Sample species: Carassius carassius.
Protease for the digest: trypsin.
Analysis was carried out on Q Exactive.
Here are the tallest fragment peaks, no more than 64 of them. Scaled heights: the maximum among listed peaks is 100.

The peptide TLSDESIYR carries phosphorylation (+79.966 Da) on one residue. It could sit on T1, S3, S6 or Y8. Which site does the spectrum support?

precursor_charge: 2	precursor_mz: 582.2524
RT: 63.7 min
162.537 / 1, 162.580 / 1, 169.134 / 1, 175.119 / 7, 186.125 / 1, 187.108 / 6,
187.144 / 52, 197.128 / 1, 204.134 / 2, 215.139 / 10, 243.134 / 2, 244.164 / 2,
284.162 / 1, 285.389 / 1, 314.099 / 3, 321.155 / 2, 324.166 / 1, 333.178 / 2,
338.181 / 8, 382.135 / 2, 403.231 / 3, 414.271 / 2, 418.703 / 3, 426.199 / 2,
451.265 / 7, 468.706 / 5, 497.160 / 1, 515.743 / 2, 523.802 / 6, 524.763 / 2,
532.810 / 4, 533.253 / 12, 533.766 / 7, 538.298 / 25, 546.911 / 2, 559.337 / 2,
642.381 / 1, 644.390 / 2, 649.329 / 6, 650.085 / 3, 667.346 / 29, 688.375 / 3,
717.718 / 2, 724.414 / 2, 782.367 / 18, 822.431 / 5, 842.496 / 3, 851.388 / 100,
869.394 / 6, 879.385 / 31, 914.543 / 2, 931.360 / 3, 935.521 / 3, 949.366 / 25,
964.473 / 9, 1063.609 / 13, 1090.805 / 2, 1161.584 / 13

Putting the modification on S3 matches b2 at 215.139 and y7 at 949.366; putting it on T1 does not. The observation of y4 at 538.298, y5 at 667.346 and y6 at 782.367 is consistent with S3 and inconsistent with S6. S3 fits y4 at 538.298, y5 at 667.346 and y6 at 782.367; the alternative, Y8, fails to. TLS[+79.9663]DESIYR, with S3 as the site.

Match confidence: 99%
Identified fragments: {"175.119": "y1", "338.181": "y2", "451.265": "y3", "538.298": "y4", "667.346": "y5", "782.367": "y6", "949.366": "y7", "215.139": "b2", "382.135": "b3", "497.160": "b4", "321.155": "y2-NH3", "649.329": "y5-H2O", "851.388": "y7-H3PO4", "931.360": "y7-H2O", "426.199": "y7-H3PO4 2+", "964.473": "y8-H3PO4", "197.128": "b2-H2O", "284.162": "b3-H3PO4", "187.144": "a2"}